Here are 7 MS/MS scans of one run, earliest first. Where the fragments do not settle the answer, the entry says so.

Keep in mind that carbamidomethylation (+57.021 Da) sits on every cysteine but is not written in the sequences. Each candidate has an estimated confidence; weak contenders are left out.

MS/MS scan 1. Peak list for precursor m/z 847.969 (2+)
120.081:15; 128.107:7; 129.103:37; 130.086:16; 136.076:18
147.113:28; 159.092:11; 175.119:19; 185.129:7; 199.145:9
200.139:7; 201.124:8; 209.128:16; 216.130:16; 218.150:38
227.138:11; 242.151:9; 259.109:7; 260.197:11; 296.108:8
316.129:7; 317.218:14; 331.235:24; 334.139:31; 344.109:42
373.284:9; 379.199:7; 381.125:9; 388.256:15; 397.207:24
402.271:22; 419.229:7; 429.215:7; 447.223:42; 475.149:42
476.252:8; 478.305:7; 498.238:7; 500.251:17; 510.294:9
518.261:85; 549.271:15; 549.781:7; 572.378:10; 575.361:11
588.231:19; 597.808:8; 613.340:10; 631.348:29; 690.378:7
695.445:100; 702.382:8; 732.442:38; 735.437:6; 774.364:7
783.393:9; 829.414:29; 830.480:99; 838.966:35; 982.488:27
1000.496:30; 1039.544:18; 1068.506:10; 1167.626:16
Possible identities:
1. (+42.01)-IASTLKDNDPPIAVAK - 85%
Theoretical neutral mass: 1693.9251 Da | Share of listed intensity explained: 39% | Bonds covered: 10 of 15 | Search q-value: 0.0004 | Taxon: Mus musculus | Neutral mass: 1693.923 Da | Order not shown by the fragments: I1-A2, S3-L5, D7-D9
Annotation:
120.081:15 unassigned; 128.107:7 a1; 129.103:37 y1-H2O; 130.086:16 y1-NH3; 136.076:18 unassigned
147.113:28 y1; 159.092:11 unassigned; 175.119:19 unassigned; 185.129:7 unassigned; 199.145:9 a2
200.139:7 y2-H2O; 201.124:8 y2-NH3; 209.128:16 b2-H2O; 216.130:16 unassigned; 218.150:38 y2
227.138:11 b2; 242.151:9 internal AVA; 259.109:7 unassigned; 260.197:11 unassigned; 296.108:8 unassigned
316.129:7 unassigned; 317.218:14 y3; 331.235:24 unassigned; 334.139:31 unassigned; 344.109:42 unassigned
373.284:9 unassigned; 379.199:7 unassigned; 381.125:9 unassigned; 388.256:15 y4; 397.207:24 b4-H2O
402.271:22 unassigned; 419.229:7 unassigned; 429.215:7 unassigned; 447.223:42 unassigned; 475.149:42 unassigned
476.252:8 unassigned; 478.305:7 internal PPIAV; 498.238:7 unassigned; 500.251:17 unassigned; 510.294:9 b5-H2O
518.261:85 unassigned; 549.271:15 b10^2+; 549.781:7 unassigned; 572.378:10 unassigned; 575.361:11 unassigned
588.231:19 unassigned; 597.808:8 b11^2+; 613.340:10 unassigned; 631.348:29 unassigned; 690.378:7 unassigned
695.445:100 y7; 702.382:8 unassigned; 732.442:38 unassigned; 735.437:6 unassigned; 774.364:7 unassigned
783.393:9 unassigned; 829.414:29 unassigned; 830.480:99 unassigned; 838.966:35 prec-H2O^2+; 982.488:27 b9-H2O
1000.496:30 b9; 1039.544:18 y10; 1068.506:10 unassigned; 1167.626:16 y11

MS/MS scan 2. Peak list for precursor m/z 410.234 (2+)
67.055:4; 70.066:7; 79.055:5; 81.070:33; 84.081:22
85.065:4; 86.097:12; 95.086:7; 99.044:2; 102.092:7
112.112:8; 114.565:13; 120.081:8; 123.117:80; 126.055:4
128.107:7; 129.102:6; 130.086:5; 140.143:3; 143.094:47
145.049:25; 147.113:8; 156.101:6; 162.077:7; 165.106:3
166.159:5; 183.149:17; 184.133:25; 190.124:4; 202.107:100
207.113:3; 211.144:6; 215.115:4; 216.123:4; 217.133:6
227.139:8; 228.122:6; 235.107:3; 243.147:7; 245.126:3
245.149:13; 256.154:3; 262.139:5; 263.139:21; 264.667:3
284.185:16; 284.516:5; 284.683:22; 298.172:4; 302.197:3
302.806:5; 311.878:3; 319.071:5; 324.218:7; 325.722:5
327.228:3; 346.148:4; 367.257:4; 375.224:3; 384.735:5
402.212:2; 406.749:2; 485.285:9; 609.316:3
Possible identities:
1. (+26.02)-IASFLDK - 40%
Neutral mass: 818.453 Da
Annotation:
67.055:4 unassigned; 70.066:7 unassigned; 79.055:5 unassigned; 81.070:33 unassigned; 84.081:22 imm(K-NH3)
85.065:4 unassigned; 86.097:12 imm(L/I); 95.086:7 unassigned; 99.044:2 unassigned; 102.092:7 unassigned
112.112:8 a1; 114.565:13 unassigned; 120.081:8 imm(F); 123.117:80 unassigned; 126.055:4 unassigned
128.107:7 unassigned; 129.102:6 y1-H2O; 130.086:5 y1-NH3; 140.143:3 unassigned; 143.094:47 unassigned
145.049:25 unassigned; 147.113:8 y1; 156.101:6 unassigned; 162.077:7 unassigned; 165.106:3 unassigned
166.159:5 unassigned; 183.149:17 a2; 184.133:25 unassigned; 190.124:4 unassigned; 202.107:100 unassigned
207.113:3 unassigned; 211.144:6 b2; 215.115:4 unassigned; 216.123:4 unassigned; 217.133:6 unassigned
227.139:8 unassigned; 228.122:6 unassigned; 235.107:3 unassigned; 243.147:7 unassigned; 245.126:3 unassigned
245.149:13 unassigned; 256.154:3 unassigned; 262.139:5 y2; 263.139:21 unassigned; 264.667:3 unassigned
284.185:16 unassigned; 284.516:5 unassigned; 284.683:22 unassigned; 298.172:4 b3; 302.197:3 unassigned
302.806:5 unassigned; 311.878:3 unassigned; 319.071:5 unassigned; 324.218:7 unassigned; 325.722:5 unassigned
327.228:3 unassigned; 346.148:4 unassigned; 367.257:4 unassigned; 375.224:3 y3; 384.735:5 unassigned
402.212:2 unassigned; 406.749:2 unassigned; 485.285:9 unassigned; 609.316:3 y5

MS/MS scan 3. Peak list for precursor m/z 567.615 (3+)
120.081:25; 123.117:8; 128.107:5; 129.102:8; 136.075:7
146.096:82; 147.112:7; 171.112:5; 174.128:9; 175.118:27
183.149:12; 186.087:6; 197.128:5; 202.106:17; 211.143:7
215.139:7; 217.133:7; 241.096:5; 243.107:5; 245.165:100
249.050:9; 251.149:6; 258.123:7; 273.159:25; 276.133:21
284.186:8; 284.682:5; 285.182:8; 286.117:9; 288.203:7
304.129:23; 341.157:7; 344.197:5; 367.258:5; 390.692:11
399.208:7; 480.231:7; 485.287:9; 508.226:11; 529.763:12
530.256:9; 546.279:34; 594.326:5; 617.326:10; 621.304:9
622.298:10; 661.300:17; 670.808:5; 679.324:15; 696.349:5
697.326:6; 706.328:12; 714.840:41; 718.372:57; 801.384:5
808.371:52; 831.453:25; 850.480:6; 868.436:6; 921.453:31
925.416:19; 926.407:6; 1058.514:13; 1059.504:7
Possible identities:
1. (+26.02)-VFANGQHLFDFSHR - 60%
Neutral mass: 1699.823 Da
Annotation:
120.081:25 imm(F); 123.117:8 unassigned; 128.107:5 unassigned; 129.102:8 unassigned; 136.075:7 unassigned
146.096:82 unassigned; 147.112:7 unassigned; 171.112:5 unassigned; 174.128:9 unassigned; 175.118:27 y1
183.149:12 unassigned; 186.087:6 internal AN; 197.128:5 unassigned; 202.106:17 unassigned; 211.143:7 unassigned
215.139:7 unassigned; 217.133:7 unassigned; 241.096:5 unassigned; 243.107:5 internal ANG; 245.165:100 a2
249.050:9 unassigned; 251.149:6 internal HL; 258.123:7 unassigned; 273.159:25 b2; 276.133:21 unassigned
284.186:8 unassigned; 284.682:5 unassigned; 285.182:8 unassigned; 286.117:9 unassigned; 288.203:7 unassigned
304.129:23 unassigned; 341.157:7 unassigned; 344.197:5 b3; 367.258:5 unassigned; 390.692:11 b7^2+
399.208:7 y3; 480.231:7 unassigned; 485.287:9 unassigned; 508.226:11 unassigned; 529.763:12 y8^2+
530.256:9 unassigned; 546.279:34 y4; 594.326:5 unassigned; 617.326:10 unassigned; 621.304:9 unassigned
622.298:10 y10^2+; 661.300:17 y5; 670.808:5 y11-NH3^2+; 679.324:15 y11^2+; 696.349:5 unassigned
697.326:6 unassigned; 706.328:12 y12-NH3^2+; 714.840:41 y12^2+; 718.372:57 unassigned; 801.384:5 unassigned
808.371:52 y6; 831.453:25 unassigned; 850.480:6 unassigned; 868.436:6 unassigned; 921.453:31 y7
925.416:19 unassigned; 926.407:6 unassigned; 1058.514:13 y8; 1059.504:7 unassigned

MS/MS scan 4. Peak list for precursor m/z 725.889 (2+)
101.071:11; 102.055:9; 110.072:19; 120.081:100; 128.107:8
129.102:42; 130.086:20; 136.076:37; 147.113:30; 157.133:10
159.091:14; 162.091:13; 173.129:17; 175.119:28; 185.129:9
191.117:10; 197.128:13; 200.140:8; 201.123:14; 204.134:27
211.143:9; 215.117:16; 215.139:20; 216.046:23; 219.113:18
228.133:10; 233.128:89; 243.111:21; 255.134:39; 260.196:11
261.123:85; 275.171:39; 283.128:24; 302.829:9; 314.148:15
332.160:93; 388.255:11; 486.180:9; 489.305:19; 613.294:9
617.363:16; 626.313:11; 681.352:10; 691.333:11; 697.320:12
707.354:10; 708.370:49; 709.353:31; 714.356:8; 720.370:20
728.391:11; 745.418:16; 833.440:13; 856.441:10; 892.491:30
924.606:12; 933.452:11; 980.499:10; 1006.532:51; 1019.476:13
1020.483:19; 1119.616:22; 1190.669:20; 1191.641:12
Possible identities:
1. (+42.01)-AFALNFQQTIAGK - 75%
Neutral mass: 1449.763 Da
Annotation:
101.071:11 imm(Q); 102.055:9 unassigned; 110.072:19 unassigned; 120.081:100 imm(F); 128.107:8 unassigned
129.102:42 y1-H2O; 130.086:20 y1-NH3; 136.076:37 unassigned; 147.113:30 y1; 157.133:10 internal AL-CO
159.091:14 unassigned; 162.091:13 unassigned; 173.129:17 unassigned; 175.119:28 unassigned; 185.129:9 internal AL
191.117:10 internal FA-CO; 197.128:13 internal TI-H2O; 200.140:8 internal LN-CO; 201.123:14 unassigned; 204.134:27 y2
211.143:9 unassigned; 215.117:16 unassigned; 215.139:20 internal TI; 216.046:23 unassigned; 219.113:18 internal FA
228.133:10 internal LN; 233.128:89 a2; 243.111:21 b2-H2O; 255.134:39 unassigned; 260.196:11 unassigned
261.123:85 b2; 275.171:39 y3; 283.128:24 unassigned; 302.829:9 unassigned; 314.148:15 b3-H2O
332.160:93 b3; 388.255:11 y4; 486.180:9 unassigned; 489.305:19 y5; 613.294:9 unassigned
617.363:16 y6; 626.313:11 unassigned; 681.352:10 unassigned; 691.333:11 unassigned; 697.320:12 unassigned
707.354:10 unassigned; 708.370:49 unassigned; 709.353:31 unassigned; 714.356:8 unassigned; 720.370:20 unassigned
728.391:11 y7-NH3; 745.418:16 y7; 833.440:13 unassigned; 856.441:10 unassigned; 892.491:30 y8
924.606:12 unassigned; 933.452:11 unassigned; 980.499:10 unassigned; 1006.532:51 y9; 1019.476:13 unassigned
1020.483:19 unassigned; 1119.616:22 y10; 1190.669:20 unassigned; 1191.641:12 unassigned

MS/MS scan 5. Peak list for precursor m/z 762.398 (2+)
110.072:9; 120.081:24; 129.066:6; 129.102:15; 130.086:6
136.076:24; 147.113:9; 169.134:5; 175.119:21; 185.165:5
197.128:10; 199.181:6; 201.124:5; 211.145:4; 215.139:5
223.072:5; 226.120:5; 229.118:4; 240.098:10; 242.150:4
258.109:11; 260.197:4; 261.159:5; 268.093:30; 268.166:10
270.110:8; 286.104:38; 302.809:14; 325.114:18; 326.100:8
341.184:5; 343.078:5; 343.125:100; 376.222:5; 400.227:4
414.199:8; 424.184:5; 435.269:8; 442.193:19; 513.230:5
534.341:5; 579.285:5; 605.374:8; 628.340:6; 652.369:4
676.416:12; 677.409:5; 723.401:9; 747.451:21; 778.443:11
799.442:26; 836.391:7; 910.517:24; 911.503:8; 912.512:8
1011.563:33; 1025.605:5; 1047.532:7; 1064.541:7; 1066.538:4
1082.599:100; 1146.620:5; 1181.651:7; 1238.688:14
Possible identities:
1. (+42.01)-NEGVATYAAAVLFR - 75%
Neutral mass: 1522.781 Da
Annotation:
110.072:9 unassigned; 120.081:24 imm(F); 129.066:6 a1; 129.102:15 unassigned; 130.086:6 unassigned
136.076:24 imm(Y); 147.113:9 unassigned; 169.134:5 unassigned; 175.119:21 y1; 185.165:5 unassigned
197.128:10 unassigned; 199.181:6 unassigned; 201.124:5 unassigned; 211.145:4 unassigned; 215.139:5 unassigned
223.072:5 unassigned; 226.120:5 unassigned; 229.118:4 unassigned; 240.098:10 unassigned; 242.150:4 internal AAV
258.109:11 a2; 260.197:4 unassigned; 261.159:5 internal LF; 268.093:30 b2-H2O; 268.166:10 unassigned
270.110:8 unassigned; 286.104:38 b2; 302.809:14 unassigned; 325.114:18 b3-H2O; 326.100:8 b3-NH3
341.184:5 unassigned; 343.078:5 unassigned; 343.125:100 b3; 376.222:5 unassigned; 400.227:4 unassigned
414.199:8 a4; 424.184:5 b4-H2O; 435.269:8 y3; 442.193:19 b4; 513.230:5 b5
534.341:5 y4; 579.285:5 unassigned; 605.374:8 y5; 628.340:6 unassigned; 652.369:4 unassigned
676.416:12 y6; 677.409:5 unassigned; 723.401:9 unassigned; 747.451:21 y7; 778.443:11 unassigned
799.442:26 unassigned; 836.391:7 unassigned; 910.517:24 y8; 911.503:8 unassigned; 912.512:8 unassigned
1011.563:33 y9; 1025.605:5 unassigned; 1047.532:7 unassigned; 1064.541:7 unassigned; 1066.538:4 unassigned
1082.599:100 y10; 1146.620:5 unassigned; 1181.651:7 unassigned; 1238.688:14 y12

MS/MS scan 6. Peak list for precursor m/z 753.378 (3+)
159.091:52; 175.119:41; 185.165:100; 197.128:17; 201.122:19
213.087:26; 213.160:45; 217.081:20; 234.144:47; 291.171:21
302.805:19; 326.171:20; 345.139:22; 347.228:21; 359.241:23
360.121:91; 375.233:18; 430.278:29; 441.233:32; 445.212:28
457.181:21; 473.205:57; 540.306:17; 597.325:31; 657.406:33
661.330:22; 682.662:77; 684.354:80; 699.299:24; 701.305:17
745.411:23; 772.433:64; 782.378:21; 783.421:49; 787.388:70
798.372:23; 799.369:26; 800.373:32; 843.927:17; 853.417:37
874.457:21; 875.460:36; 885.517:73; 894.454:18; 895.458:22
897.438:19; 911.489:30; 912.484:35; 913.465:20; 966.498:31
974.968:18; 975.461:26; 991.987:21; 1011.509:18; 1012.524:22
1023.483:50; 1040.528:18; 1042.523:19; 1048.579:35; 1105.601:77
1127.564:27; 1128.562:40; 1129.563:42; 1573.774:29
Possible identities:
1. LVPDM(+15.99)IPEVVSEQVSSYLSK and a sodium ion in place of a proton (+21.982 Da), position not fixed by the fragments - 55%
2. LVP(+15.99)DMIPEVVSEQVSSYLSK + a sodium ion in place of a proton (+21.982 Da) (site open) - 30%
Taxon: Mus musculus | Neutral mass: 2257.112 Da
Annotation under the best match:
159.091:52 unassigned; 175.119:41 unassigned; 185.165:100 a2; 197.128:17 unassigned; 201.122:19 unassigned
213.087:26 unassigned; 213.160:45 b2; 217.081:20 unassigned; 234.144:47 y2; 291.171:21 unassigned
302.805:19 unassigned; 326.171:20 unassigned; 345.139:22 internal SEQ; 347.228:21 y3; 359.241:23 unassigned
360.121:91 internal PDM(+15.99); 375.233:18 unassigned; 430.278:29 unassigned; 441.233:32 unassigned; 445.212:28 unassigned
457.181:21 unassigned; 473.205:57 internal PDM(+15.99)I; 540.306:17 unassigned; 597.325:31 y5; 657.406:33 unassigned
661.330:22 unassigned; 682.662:77 y18^3+; 684.354:80 y6; 699.299:24 unassigned; 701.305:17 unassigned
745.411:23 unassigned; 772.433:64 unassigned; 782.378:21 unassigned; 783.421:49 y7; 787.388:70 y14^2+
798.372:23 unassigned; 799.369:26 unassigned; 800.373:32 unassigned; 843.927:17 y15^2+; 853.417:37 unassigned
874.457:21 unassigned; 875.460:36 unassigned; 885.517:73 unassigned; 894.454:18 y8-NH3; 895.458:22 unassigned
897.438:19 unassigned; 911.489:30 y8; 912.484:35 y8 13C; 913.465:20 unassigned; 966.498:31 unassigned
974.968:18 y17^2+; 975.461:26 y17^2+ 13C; 991.987:21 unassigned; 1011.509:18 unassigned; 1012.524:22 unassigned
1023.483:50 y18^2+; 1040.528:18 y9; 1042.523:19 unassigned; 1048.579:35 unassigned; 1105.601:77 unassigned
1127.564:27 y10; 1128.562:40 unassigned; 1129.563:42 prec^2+; 1573.774:29 y14

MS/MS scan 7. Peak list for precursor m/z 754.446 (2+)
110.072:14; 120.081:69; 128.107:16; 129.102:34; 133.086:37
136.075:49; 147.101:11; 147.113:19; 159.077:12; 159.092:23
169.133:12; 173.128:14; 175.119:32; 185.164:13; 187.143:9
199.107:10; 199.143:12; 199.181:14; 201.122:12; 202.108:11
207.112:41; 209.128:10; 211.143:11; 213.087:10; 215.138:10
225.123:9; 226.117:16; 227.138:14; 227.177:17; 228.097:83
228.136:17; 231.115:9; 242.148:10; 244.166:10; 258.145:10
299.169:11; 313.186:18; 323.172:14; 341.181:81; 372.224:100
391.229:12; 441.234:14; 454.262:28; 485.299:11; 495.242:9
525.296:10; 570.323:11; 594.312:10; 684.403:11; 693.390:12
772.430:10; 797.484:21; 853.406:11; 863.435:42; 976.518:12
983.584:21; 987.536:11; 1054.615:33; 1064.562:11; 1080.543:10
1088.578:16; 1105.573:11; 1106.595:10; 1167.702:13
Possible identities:
1. (+42.01)-ANLIASVLAQIPQK - 85%
Theoretical neutral mass: 1506.8770 Da | Share of listed intensity explained: 40% | Bonds covered: 9 of 13 | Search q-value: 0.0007 | Taxon: Mus musculus | Neutral mass: 1506.877 Da | Order not shown by the fragments: A1-N2, S6-V7, A9-Q10, P12-Q13
Annotation:
110.072:14 unassigned; 120.081:69 unassigned; 128.107:16 unassigned; 129.102:34 y1-H2O; 133.086:37 unassigned
136.075:49 unassigned; 147.101:11 unassigned; 147.113:19 y1; 159.077:12 unassigned; 159.092:23 unassigned
169.133:12 unassigned; 173.128:14 unassigned; 175.119:32 unassigned; 185.164:13 unassigned; 187.143:9 unassigned
199.107:10 unassigned; 199.143:12 unassigned; 199.181:14 unassigned; 201.122:12 unassigned; 202.108:11 unassigned
207.112:41 unassigned; 209.128:10 unassigned; 211.143:11 unassigned; 213.087:10 unassigned; 215.138:10 unassigned
225.123:9 unassigned; 226.117:16 unassigned; 227.138:14 unassigned; 227.177:17 unassigned; 228.097:83 b2
228.136:17 unassigned; 231.115:9 unassigned; 242.148:10 unassigned; 244.166:10 unassigned; 258.145:10 y2-NH3
299.169:11 unassigned; 313.186:18 a3; 323.172:14 b3-H2O; 341.181:81 b3; 372.224:100 y3
391.229:12 unassigned; 441.234:14 unassigned; 454.262:28 b4; 485.299:11 y4; 495.242:9 unassigned
525.296:10 b5; 570.323:11 unassigned; 594.312:10 unassigned; 684.403:11 y6; 693.390:12 b7-H2O
772.430:10 unassigned; 797.484:21 y7; 853.406:11 unassigned; 863.435:42 unassigned; 976.518:12 unassigned
983.584:21 y9; 987.536:11 unassigned; 1054.615:33 y10; 1064.562:11 unassigned; 1080.543:10 unassigned
1088.578:16 unassigned; 1105.573:11 unassigned; 1106.595:10 unassigned; 1167.702:13 y11

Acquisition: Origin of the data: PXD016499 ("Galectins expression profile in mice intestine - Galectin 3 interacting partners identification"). organism=Mus musculus. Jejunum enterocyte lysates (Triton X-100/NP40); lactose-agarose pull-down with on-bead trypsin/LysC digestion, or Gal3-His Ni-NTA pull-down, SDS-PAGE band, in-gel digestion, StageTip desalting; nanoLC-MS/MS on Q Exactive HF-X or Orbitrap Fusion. Experimental condition: strain: C57BL/6; material: jejunum enterocytes. The enzyme used for digestion was trypsin. Ion dissociation was performed by HCD.